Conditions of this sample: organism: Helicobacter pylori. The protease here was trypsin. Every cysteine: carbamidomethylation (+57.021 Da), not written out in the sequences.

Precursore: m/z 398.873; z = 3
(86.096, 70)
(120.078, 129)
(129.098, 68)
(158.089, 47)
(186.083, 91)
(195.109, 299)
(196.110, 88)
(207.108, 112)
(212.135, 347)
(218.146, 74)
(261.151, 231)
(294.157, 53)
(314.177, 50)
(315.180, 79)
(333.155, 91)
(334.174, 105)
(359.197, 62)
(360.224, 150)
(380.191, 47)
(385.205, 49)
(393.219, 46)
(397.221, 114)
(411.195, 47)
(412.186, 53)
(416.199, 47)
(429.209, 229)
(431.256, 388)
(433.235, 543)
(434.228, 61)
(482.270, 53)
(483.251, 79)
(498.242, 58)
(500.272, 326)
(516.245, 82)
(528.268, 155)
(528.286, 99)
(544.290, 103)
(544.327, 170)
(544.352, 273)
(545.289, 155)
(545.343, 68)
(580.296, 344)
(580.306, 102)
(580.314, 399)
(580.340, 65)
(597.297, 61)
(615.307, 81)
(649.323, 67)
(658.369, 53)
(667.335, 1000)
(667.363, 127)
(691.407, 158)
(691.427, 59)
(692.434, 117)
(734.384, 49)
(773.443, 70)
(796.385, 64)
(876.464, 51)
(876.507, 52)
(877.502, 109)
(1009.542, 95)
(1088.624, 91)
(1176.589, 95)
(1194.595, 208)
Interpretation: GKNEVSFSQAK (confidence 0.99)
Modifications: none; Elemental formula: C51H83N15O18; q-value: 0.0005
Explained peaks:
(86.096, 70) "none"
(120.078, 129) "imm F"
(129.098, 68) "none"
(158.089, 47) "none"
(186.083, 91) "none"
(195.109, 299) "none"
(196.110, 88) "none"
(207.108, 112) "none"
(212.135, 347) "none"
(218.146, 74) "y2"
(261.151, 231) "none"
(294.157, 53) "none"
(314.177, 50) "none"
(315.180, 79) "none"
(333.155, 91) "none"
(334.174, 105) "y6²⁺"
(359.197, 62) "none"
(360.224, 150) "none"
(380.191, 47) "none"
(385.205, 49) "none"
(393.219, 46) "none"
(397.221, 114) "none"
(411.195, 47) "b4-H2O"
(412.186, 53) "b4-NH3"
(416.199, 47) "b8-H2O²⁺"
(429.209, 229) "b4"
(431.256, 388) "none"
(433.235, 543) "y4"
(434.228, 61) "none"
(482.270, 53) "none"
(483.251, 79) "none"
(498.242, 58) "none"
(500.272, 326) "none"
(516.245, 82) "b10-NH3²⁺"
(528.268, 155) "none"
(528.286, 99) "b5"
(544.290, 103) "none"
(544.327, 170) "none"
(544.352, 273) "none"
(545.289, 155) "none"
(545.343, 68) "none"
(580.296, 344) "none"
(580.306, 102) "y5"
(580.314, 399) "none"
(580.340, 65) "none"
(597.297, 61) "b6-H2O"
(615.307, 81) "b6"
(649.323, 67) "y6-H2O"
(658.369, 53) "none"
(667.335, 1000) "y6"
(667.363, 127) "none"
(691.407, 158) "none"
(691.427, 59) "none"
(692.434, 117) "none"
(734.384, 49) "none"
(773.443, 70) "none"
(796.385, 64) "none"
(876.464, 51) "none"
(876.507, 52) "none"
(877.502, 109) "none"
(1009.542, 95) "none"
(1088.624, 91) "none"
(1176.589, 95) "none"
(1194.595, 208) "none"